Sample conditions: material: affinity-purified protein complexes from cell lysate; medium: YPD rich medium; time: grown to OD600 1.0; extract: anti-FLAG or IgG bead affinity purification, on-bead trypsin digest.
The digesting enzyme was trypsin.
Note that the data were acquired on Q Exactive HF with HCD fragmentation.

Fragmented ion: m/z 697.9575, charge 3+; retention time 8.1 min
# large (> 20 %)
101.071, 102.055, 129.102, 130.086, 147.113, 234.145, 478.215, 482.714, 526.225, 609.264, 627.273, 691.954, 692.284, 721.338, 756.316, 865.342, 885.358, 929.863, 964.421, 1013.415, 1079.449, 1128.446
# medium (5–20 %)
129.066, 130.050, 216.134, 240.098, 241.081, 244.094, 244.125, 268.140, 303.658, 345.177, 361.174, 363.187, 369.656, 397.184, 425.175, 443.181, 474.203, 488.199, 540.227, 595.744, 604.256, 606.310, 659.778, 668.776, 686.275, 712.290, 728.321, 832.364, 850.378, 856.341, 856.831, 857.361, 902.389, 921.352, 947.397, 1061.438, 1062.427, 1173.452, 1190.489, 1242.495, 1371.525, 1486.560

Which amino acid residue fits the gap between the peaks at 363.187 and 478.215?
The separation is 115.028, consistent with aspartate (D) at residue mass 115.027.

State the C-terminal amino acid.
Lysine, written K.

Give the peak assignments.
147.11 y(1)
234.15 y(2)
363.19 y(3)
478.22 y(4)
606.31 y(5)
303.66 y(5)^2+
721.34 y(6)
361.17 y(6)^2+
850.38 y(7)
964.42 y(8)
482.71 y(8)^2+
1079.45 y(9)
540.23 y(9)^2+
604.26 y(10)^2+
668.78 y(11)^2+
268.14 b(2)
397.18 b(3)
526.23 b(4)
627.27 b(5)
756.32 b(6)
885.36 b(7)
443.18 b(7)^2+
1013.42 b(8)
1128.45 b(9)
1242.50 b(10)
1371.53 b(11)
1486.56 b(12)
865.34 b(14)^2+
929.86 b(15)^2+
129.10 y(1)-18
130.09 y(1)-17
216.13 y(2)-18
345.18 y(3)-18
832.36 y(7)-18
947.40 y(8)-17
474.20 y(8)-17^2+
1061.44 y(9)-18
1062.43 y(9)-17
1190.49 y(10)-17
595.74 y(10)-17^2+
659.78 y(11)-18^2+
609.26 b(5)-18
369.66 b(6)-18^2+
856.34 b(14)-18^2+
856.83 b(14)-17^2+
921.35 b(15)-17^2+
728.32 a(6)
857.36 a(7)
691.95 parent-18^3+
692.28 parent-17^3+
244.09 int. QD
488.20 int. TEEQ
101.07 Q immonium
102.06 E immonium

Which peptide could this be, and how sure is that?
(-17.03)-QREETEEQDNEDKDESK (99%)

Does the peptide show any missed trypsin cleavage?
The peptide has 2, after R2 and K13.

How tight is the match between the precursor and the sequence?
The deviation from the calculated m/z of 697.9577 is -0.3 ppm.

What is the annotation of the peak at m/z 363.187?
The peak at m/z 363.187 is the ion y(3), which here means the last 3 residues (ESK), charge 1+.

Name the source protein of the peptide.
Choline-phosphate cytidylyltransferase (PCT1, P13259), residues 32 to 48.